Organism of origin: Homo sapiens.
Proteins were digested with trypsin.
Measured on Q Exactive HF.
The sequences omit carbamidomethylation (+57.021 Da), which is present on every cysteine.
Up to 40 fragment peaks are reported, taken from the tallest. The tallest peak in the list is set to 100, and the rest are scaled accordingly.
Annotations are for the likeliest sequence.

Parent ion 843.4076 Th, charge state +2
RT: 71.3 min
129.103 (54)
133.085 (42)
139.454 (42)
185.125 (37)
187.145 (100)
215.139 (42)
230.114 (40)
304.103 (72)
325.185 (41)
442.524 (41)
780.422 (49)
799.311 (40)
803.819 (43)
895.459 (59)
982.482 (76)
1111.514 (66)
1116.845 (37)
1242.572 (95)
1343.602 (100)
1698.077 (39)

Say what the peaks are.
* 187.145 = a2
* 215.139 = b2
* 230.114 = internal QT
* 325.185 = b3-H2O
* 780.422 = y6
* 895.459 = y7
* 982.482 = y8
* 1111.514 = y9
* 1242.572 = y10
* 1343.602 = y11

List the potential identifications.
TLQTMESDIYTEVR
Estimated confidence: confident

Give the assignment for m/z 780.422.
Peak m/z 780.422 -> y6: the last 6 residues (IYTEVR), charge 1+.